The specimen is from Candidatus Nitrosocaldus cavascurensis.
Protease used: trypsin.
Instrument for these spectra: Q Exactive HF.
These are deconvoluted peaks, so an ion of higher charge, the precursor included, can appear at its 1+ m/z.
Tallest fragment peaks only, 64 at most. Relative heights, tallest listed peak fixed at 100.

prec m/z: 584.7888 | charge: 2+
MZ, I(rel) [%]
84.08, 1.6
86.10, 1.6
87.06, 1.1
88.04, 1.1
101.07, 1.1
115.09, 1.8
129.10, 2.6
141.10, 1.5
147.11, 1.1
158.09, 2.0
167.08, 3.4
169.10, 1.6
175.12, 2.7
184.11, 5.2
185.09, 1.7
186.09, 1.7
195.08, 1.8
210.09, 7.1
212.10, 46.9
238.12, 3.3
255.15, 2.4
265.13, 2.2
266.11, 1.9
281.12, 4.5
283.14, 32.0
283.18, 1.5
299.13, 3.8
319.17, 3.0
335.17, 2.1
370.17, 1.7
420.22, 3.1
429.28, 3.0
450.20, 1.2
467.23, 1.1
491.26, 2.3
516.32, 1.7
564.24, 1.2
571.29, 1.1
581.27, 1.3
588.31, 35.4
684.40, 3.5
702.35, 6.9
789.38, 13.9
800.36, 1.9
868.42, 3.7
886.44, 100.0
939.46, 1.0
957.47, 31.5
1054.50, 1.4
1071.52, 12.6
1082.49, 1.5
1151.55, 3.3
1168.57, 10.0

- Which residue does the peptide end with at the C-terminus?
  Arginine (R).

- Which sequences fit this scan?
  PNAPSNPATGSR (confidence 0.99)

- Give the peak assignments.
  175.12 = y1; 319.17 = y3; 420.22 = y4; 491.26 = y5; 588.31 = y6; 702.35 = y7; 789.38 = y8; 886.44 = y9; 957.47 = y10; 1071.52 = y11; 212.10 = b2; 283.14 = b3; 467.23 = b5; 581.27 = b6; 158.09 = y1-NH3; 571.29 = y6-NH3; 868.42 = y9-H2O; 939.46 = y10-H2O; 1054.50 = y11-NH3; 195.08 = b2-NH3; 265.13 = b3-H2O; 266.11 = b3-NH3; 450.20 = b5-NH3; 564.24 = b6-NH3; 184.11 = a2; 255.15 = a3; 1168.57 = p; 141.10 = int(AP-CO); 167.08 = int(PS-H2O); 169.10 = int(AP); 185.09 = int(PS); 186.09 = int(NA); 281.12 = int(PSN-H2O); 299.13 = int(PSN); 370.17 = int(NAPS); 87.06 = Imm-N